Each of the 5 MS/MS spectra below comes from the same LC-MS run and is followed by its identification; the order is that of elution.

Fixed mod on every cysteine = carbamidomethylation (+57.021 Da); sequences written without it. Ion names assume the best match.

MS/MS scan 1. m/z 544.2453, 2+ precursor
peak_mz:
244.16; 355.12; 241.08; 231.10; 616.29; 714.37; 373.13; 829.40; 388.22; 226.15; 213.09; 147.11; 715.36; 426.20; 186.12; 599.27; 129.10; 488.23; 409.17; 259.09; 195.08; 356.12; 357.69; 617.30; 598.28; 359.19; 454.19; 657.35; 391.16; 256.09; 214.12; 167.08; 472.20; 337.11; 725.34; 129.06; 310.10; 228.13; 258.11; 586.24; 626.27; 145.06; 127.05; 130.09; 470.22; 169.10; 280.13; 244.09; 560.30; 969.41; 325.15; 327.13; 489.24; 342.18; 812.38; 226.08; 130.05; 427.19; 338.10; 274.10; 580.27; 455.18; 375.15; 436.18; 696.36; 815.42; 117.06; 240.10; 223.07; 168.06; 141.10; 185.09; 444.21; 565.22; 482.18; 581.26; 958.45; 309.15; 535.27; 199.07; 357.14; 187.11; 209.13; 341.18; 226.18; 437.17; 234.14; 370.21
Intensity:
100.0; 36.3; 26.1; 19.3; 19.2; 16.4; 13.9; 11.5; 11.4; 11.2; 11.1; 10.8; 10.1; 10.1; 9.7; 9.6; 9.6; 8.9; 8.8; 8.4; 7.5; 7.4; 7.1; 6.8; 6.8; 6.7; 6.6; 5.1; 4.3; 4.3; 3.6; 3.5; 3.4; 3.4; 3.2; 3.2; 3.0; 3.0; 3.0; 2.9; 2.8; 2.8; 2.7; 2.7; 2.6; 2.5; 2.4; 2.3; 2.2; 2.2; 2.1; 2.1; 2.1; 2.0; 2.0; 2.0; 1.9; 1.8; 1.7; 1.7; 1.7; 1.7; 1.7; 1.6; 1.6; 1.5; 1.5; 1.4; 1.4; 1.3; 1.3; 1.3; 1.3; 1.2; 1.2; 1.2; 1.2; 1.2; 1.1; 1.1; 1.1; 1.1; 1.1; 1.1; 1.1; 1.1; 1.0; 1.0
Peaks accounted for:
129.10	y1-H2O
130.09	y1-NH3
147.11	y1
185.09	int. DP-CO
186.12	int. NV-CO
213.09	int. DP
214.12	int. NV
226.15	y2-H2O
228.13	int. VQ
231.10	a2
240.10	int. QE-H2O
241.08	b2-H2O
244.16	y2
258.11	int. QE
259.09	b2
341.18	y3-H2O
342.18	int. NVQ
355.12	b3-H2O
359.19	y3
373.13	b3
454.19	b4-H2O
470.22	y4-H2O
472.20	b4
488.23	y4
598.28	y5-H2O
599.27	y5-NH3
616.29	y5
715.36	y6
812.38	y7-NH3
829.40	y7
Peptide candidates:
#1 EENVQEDPK 99%
PTMs: none
Monoisotopic mass: 1086.4829 Da
Precursor mass error: -6.3 ppm
Measured neutral mass: 1086.476 Da
Order taken from the database: none
Probably co-isolated: GSETPGATPGSK (2+, m/z 544.76): b2 145.06, y2 234.14, b3 274.10, b4 375.15, y4 388.22, y6 560.30, y8 714.37, y9 815.42

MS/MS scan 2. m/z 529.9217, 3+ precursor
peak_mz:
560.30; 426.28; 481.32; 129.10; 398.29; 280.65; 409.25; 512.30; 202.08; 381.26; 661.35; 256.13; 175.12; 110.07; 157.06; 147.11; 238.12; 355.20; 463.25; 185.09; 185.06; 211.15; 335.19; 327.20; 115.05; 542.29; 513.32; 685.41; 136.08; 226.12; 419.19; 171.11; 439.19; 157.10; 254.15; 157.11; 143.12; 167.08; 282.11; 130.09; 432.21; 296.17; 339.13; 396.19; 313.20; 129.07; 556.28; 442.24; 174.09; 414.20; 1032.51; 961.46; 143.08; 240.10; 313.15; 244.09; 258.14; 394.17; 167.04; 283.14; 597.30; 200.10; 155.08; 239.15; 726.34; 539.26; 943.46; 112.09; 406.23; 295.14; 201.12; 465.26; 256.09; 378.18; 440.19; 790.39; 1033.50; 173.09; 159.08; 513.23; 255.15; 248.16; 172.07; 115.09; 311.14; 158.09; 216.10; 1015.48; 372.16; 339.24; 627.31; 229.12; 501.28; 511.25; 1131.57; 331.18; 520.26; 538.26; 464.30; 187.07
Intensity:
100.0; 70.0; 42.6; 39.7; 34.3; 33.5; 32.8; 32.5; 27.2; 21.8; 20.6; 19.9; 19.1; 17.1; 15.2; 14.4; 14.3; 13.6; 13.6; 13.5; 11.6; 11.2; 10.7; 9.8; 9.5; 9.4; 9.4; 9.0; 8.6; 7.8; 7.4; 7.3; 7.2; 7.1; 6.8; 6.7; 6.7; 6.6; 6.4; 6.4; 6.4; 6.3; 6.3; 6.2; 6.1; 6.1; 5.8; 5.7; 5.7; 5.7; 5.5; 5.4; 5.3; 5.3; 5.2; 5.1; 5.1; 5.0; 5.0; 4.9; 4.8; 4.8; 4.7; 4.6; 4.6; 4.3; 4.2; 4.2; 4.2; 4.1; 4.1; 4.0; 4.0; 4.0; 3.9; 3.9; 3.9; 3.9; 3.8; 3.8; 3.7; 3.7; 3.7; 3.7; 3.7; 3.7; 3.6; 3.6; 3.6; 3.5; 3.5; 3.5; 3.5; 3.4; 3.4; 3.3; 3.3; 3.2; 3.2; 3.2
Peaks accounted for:
129.10	y1-H2O
130.09	y1-NH3
147.11	y1
174.09	a2
185.06	b2-NH3
202.08	b2
216.10	int. GAS
226.12	int. PGA
238.12	int. PSA-H2O
248.16	y2
256.13	int. PSA
258.14	int. SAV
280.65	y6^2+
282.11	b3-NH3
313.15	int. PGAS
331.18	y7^2+
335.19	y3
355.20	int. PSAV
406.23	y4
414.20	int. PGAST
439.19	b5-H2O
440.19	b5-NH3
463.25	y5
538.26	b6-H2O
542.29	y6-H2O
556.28	b6
560.30	y6
627.31	b7
661.35	y7
790.39	y8
943.46	y10-H2O
961.46	y10
1015.48	y11-NH3
1032.51	y11
1131.57	y12
Peptide candidates:
#1 SNPSAVAGNETPGASTK 99%
PTMs: none
Monoisotopic mass: 1586.7536 Da
Precursor mass error: -6.5 ppm
Measured neutral mass: 1586.743 Da
Order taken from the database: S1-N2, P3-A5, G8-N9

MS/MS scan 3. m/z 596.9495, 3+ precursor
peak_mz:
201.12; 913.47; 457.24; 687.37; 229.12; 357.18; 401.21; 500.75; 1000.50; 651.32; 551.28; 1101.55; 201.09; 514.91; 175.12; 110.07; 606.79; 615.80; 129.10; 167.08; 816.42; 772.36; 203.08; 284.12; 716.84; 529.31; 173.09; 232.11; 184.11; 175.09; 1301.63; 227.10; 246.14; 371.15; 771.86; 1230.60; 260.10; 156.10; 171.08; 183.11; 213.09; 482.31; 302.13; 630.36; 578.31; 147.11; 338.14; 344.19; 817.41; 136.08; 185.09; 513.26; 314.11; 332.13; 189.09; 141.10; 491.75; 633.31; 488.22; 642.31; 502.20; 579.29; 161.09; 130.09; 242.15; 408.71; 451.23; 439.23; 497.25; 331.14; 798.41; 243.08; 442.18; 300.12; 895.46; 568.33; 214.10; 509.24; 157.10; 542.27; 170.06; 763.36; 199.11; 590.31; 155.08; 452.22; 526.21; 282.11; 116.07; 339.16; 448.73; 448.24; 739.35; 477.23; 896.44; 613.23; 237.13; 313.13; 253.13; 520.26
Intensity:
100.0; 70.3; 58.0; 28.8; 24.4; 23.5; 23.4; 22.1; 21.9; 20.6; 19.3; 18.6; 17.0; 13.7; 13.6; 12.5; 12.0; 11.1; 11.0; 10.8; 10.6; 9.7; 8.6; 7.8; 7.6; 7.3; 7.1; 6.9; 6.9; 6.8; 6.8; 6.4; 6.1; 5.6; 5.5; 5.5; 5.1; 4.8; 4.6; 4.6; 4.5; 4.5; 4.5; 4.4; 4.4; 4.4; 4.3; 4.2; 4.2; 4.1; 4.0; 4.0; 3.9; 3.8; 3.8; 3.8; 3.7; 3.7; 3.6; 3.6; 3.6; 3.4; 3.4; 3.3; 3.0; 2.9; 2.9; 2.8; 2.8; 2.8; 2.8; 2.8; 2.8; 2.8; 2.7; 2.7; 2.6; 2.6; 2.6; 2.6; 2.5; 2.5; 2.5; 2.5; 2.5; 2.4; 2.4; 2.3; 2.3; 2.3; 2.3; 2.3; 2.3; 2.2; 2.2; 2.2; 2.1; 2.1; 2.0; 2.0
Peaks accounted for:
157.10	int. SP-CO
161.09	int. TS-CO
167.08	int. SP-H2O
171.08	int. TS-H2O
173.09	int. AE-CO
175.09	int. MA-CO
175.12	y1
185.09	int. SP
189.09	int. TS
199.11	int. PE-CO
201.09	int. AE
201.12	a2
203.08	int. MA
227.10	int. PE
229.12	b2
232.11	int. QM-CO
242.15	int. IQ
260.10	int. QM
284.12	int. PEG
302.13	int. AET
331.14	int. QMA
332.13	int. MAE
339.16	b3-H2O
344.19	y6^2+
357.18	b3
371.15	int. SPEG
401.21	y3
408.71	y7^2+
448.24	y8-H2O^2+
457.24	y8^2+
488.22	b4
491.75	y9-H2O^2+
500.75	y9^2+
513.26	int. PEGTK
529.31	y4
542.27	y10-H2O^2+
551.28	y10^2+
606.79	y11-H2O^2+
615.80	y11^2+
642.31	y12-H2O^2+
651.32	y12^2+
687.37	y6
716.84	y13^2+
771.86	y14-H2O^2+
772.36	y14-NH3^2+
798.41	y7-H2O
816.42	y7
895.46	y8-H2O
896.44	y8-NH3
913.47	y8
1000.50	y9
1101.55	y10
1230.60	y11
1301.63	y12
Peptide candidates:
#1 DIQMAETSPEGTKPER 99%
PTMs: none
Monoisotopic mass: 1787.8360 Da
Precursor mass error: -5.2 ppm
Measured neutral mass: 1787.827 Da
Order taken from the database: D1-I2, G11-T12, P14-E15

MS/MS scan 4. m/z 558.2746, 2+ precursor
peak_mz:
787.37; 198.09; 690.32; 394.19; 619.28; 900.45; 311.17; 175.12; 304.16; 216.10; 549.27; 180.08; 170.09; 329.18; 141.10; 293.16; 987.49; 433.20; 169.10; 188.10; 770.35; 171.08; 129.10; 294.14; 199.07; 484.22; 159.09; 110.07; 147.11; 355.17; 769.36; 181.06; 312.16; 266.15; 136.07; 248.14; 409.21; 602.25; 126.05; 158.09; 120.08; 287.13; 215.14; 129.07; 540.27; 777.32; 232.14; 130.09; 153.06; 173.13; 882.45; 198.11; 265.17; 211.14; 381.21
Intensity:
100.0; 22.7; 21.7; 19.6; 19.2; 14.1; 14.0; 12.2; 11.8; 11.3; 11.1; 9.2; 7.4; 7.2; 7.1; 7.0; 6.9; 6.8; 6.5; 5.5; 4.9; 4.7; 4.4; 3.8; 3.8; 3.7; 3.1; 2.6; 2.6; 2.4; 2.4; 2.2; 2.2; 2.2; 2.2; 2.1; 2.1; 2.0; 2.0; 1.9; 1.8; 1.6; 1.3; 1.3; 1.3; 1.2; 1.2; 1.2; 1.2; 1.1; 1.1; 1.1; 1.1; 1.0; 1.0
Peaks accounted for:
141.10	int. PA-CO
158.09	y1-NH3
159.09	imm(W)
169.10	int. PA
175.12	y1
188.10	a2
198.09	b2-H2O
199.07	b2-NH3
211.14	int. LP
216.10	b2
287.13	y2-NH3
304.16	y2
311.17	b3-H2O
329.18	b3
394.19	y6^2+
409.21	b4-NH3
433.20	y3
484.22	int. PAWE
549.27	prec-H2O^2+
602.25	y4-NH3
619.28	y4
690.32	y5
769.36	y6-H2O
770.35	y6-NH3
787.37	y6
882.45	y7-H2O
900.45	y7
987.49	y8
Peptide candidates:
#1 QSLPAWEER 99%
PTMs: none
Monoisotopic mass: 1114.5407 Da
Precursor mass error: -5.4 ppm
Measured neutral mass: 1114.535 Da
Order taken from the database: none

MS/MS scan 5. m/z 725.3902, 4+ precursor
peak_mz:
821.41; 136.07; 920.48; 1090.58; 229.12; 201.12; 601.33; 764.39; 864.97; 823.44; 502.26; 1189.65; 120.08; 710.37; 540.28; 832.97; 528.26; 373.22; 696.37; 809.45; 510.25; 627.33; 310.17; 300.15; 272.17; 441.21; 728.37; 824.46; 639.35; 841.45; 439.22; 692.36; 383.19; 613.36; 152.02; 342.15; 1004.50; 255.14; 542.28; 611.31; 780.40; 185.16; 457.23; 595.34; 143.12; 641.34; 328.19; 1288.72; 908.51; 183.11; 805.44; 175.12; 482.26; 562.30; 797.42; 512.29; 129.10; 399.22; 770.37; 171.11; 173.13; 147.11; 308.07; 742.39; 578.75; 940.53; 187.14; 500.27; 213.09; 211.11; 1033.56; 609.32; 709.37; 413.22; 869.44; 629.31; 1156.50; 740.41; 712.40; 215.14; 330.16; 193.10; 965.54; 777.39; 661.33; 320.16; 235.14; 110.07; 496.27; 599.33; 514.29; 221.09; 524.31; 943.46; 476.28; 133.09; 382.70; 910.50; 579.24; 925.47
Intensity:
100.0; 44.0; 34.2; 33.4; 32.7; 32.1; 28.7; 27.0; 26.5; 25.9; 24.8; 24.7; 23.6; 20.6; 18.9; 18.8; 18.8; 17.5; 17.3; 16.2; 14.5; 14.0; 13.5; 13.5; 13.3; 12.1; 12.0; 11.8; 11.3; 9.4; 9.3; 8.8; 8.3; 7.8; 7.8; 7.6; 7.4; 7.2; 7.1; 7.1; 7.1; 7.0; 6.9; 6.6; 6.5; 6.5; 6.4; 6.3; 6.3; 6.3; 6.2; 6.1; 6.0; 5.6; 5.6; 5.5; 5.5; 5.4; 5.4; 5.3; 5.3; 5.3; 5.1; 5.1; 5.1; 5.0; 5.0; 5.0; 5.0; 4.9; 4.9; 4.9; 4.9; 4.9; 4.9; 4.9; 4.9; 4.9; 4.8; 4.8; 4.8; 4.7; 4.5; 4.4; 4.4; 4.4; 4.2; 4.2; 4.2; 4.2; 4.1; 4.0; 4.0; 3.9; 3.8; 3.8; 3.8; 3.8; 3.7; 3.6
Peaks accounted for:
136.07	imm(Y)
143.12	int. AV-CO
171.11	int. AV
175.12	y1
187.14	int. TI-CO
193.10	int. GY-CO
201.12	a2
211.11	b2-H2O
215.14	int. TI
221.09	int. GY
229.12	b2
255.14	y2-NH3
272.17	y2
300.15	int. VEA
310.17	b3-H2O
320.16	int. VGY
328.19	b3
330.16	int. VET
342.15	int. PPM(ox)
373.22	y3
382.70	y6^2+
399.22	int. VVEA
439.22	b4-H2O
441.21	int. PPM(ox)V
457.23	b4
500.27	a5
502.26	y4
510.25	b5-H2O
528.26	b5
540.28	int. PPM(ox)VV
599.33	a6
601.33	y5
609.32	b6-H2O
627.33	b6
639.35	int. PPM(ox)VVV
710.37	b7-H2O
728.37	b7
764.39	y6
821.41	y7
832.97	y16-CH4SO^2+
864.97	y16^2+
920.48	y8
940.53	b9
1033.56	y9
1090.58	y10
1189.65	y11
1288.72	y12
Peptide candidates:
#1 EVVEAVTIVETPPM(ox)VVVGIVGYVETPR 99%
PTMs: oxidation on M14
Monoisotopic mass: 2897.5460 Da
Precursor mass error: -4.9 ppm
Measured neutral mass: 2897.532 Da
Order taken from the database: E1-V2, I8-V9, E10-T11, P12-V15

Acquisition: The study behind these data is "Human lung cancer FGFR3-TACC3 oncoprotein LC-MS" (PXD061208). Sample source (organism): Homo sapiens. The study looks for interaction partners that may mediate oncogenesis driven by the FGFR3-TACC3 fusion in lung cancer. FLAG immunoprecipitates from A549 cells expressing FGFR3 or one of two FGFR3-TACC3 fusion variants (FTS, FTL) were analysed by label-free quantitative proteomics. The sample: strain: A549; material: cell lysate immunoprecipitate; genotype: FGFR3 overexpression; extract: anti-FLAG immunoprecipitation. Enzyme: trypsin. For these measurements the instrument was Orbitrap Exploris 480 and fragmentation was done by HCD.